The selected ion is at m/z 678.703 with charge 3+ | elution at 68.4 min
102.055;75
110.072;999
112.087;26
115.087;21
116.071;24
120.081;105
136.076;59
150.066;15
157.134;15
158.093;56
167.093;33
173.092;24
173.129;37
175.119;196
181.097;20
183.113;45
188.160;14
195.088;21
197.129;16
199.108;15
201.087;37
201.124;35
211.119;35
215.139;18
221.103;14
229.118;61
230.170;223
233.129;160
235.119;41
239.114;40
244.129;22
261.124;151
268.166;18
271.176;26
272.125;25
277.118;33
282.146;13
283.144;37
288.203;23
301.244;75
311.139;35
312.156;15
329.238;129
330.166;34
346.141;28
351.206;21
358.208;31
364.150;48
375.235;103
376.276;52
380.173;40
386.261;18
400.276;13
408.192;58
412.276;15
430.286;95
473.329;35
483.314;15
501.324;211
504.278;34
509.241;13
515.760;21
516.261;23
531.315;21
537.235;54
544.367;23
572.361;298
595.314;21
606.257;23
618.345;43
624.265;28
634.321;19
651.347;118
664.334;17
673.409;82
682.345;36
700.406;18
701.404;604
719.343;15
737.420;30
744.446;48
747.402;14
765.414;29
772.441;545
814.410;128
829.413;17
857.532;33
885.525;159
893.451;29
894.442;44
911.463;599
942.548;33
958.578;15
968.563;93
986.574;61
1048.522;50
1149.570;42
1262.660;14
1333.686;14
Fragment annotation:
175.119	y1 +R
288.203	y2 +L
375.235	y3 +S
504.278	y4 +E
651.347	y5 +F
814.410	y6 +Y
911.463	y7 +P
1048.522	y8 +H
1149.570	y9 +T
1262.660	y10 +L
1333.686	y11 +A
329.238	b1 +[TMT6plex]-V
430.286	b2 +T
501.324	b3 +A
572.361	b4 +A
701.404	b5 +E
772.441	b6 +A
885.525	b7 +L
986.574	b8 +T
158.093	y1-NH3
271.176	y2-NH3
358.208	y3-NH3
244.129	y4-NH3++
634.321	y5-NH3
893.451	y7-H2O
894.442	y7-NH3
515.760	y8-H2O++
412.276	b2-H2O
483.314	b3-H2O
968.563	b8-H2O
301.244	a1
473.329	a3
544.367	a4
673.409	a5
744.446	a6
857.532	a7
958.578	a8
173.092	internal TA
173.129	internal SL-CO
183.113	internal SL-H2O
197.129	internal LT-H2O
201.087	internal AE
201.124	internal SL
211.119	internal TH-CO
215.139	internal LT
221.103	internal TH-H2O
233.129	internal PY-CO
235.119	internal HP
239.114	internal TH
261.124	internal PY
272.125	internal AAE
277.118	internal FE
283.144	internal YF-CO
311.139	internal YF
312.156	internal ESL-H2O
330.166	internal ESL
346.141	internal FES-H2O
364.150	internal FES
408.192	internal PYF
537.235	internal PYFE
624.265	internal PYFES
102.055	immonium E
110.072	immonium H
112.087	immonium R-NH3
120.081	immonium F
136.076	immonium Y
230.170	cleaved tag
516.261	y8-H2O++ M+1
Peptide: [TMT6plex]-VTAAEALTHPYFESLR [very high, 99%]
Monoisotopic mass: 2033.0785 Da
Explained intensity: 90%
Backbone bonds with an ion: 15 of 15
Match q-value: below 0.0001
Species: Mus musculus
Order not fixed by the main ion series: none

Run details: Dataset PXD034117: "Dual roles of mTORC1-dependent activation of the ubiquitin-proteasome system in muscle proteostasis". Sample: Mus musculus. Sample conditions: material: skeletal muscle. Enzymatic digestion was performed using trypsin. The mass spectrometer used for acquisition was Q Exactive HF.